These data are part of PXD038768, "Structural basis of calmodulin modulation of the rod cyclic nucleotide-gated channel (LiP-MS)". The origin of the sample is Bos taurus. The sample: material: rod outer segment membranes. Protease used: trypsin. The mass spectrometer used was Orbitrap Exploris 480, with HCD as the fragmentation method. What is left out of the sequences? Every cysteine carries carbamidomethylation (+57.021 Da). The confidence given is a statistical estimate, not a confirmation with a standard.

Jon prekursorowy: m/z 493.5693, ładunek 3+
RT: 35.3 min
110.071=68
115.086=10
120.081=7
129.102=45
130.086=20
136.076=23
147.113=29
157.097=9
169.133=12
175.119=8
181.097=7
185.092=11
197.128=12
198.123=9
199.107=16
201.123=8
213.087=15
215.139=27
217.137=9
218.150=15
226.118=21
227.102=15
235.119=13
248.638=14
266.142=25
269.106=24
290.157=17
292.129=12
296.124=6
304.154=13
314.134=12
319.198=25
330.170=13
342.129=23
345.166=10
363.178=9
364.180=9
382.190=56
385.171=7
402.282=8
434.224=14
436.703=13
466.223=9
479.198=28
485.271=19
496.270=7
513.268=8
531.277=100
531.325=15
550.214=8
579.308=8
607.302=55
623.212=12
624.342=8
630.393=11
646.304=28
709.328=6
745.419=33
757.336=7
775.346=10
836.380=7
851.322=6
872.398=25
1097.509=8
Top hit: LMHPQPEDPDTAK
How sure: 0.99
Close rivals: none close
Modified residues: none | Formula: C63H99N17O22S | Monoisotopic mass: 1477.6871 Da | Error: -0.7 ppm | Intensity explained: 69% | Cleavages seen: 9 of 12 | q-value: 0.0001 | Order not fixed by the main ion series: L1-H3, P4-Q5
Explained peaks: imm H (110.071); y1-H2O (129.102); y1-NH3 (130.086); y1 (147.113); internal-DP-CO (185.092); internal-PQ-CO (198.123); internal-PE-CO (199.107); y2-NH3 (201.123); internal-DP (213.087); a2 (217.137); y2 (218.150); internal-PQ (226.118); internal-PE (227.102); internal-HP (235.119); y5^2 (266.142); internal-MH (269.106); internal-PDT-H2O (296.124); b5^2 (304.154); internal-PDT (314.134); y3 (319.198); internal-PED (342.129); internal-HPQ (363.178); b3-H2O (364.180); b3 (382.190); internal-PDTA (385.171); y4 (434.224); y8^2 (436.703); y5-H2O (513.268); y5 (531.277); a5 (579.308); b5 (607.302); y6 (646.304); y7-H2O (757.336); y7 (775.346); y8 (872.398); y10 (1097.509)
Likely interfering peptide: EIDVEVRK, 2+, precursor 494.28. Ions: y3 (402.282); y4 (531.325); y5 (630.393); y6 (745.419)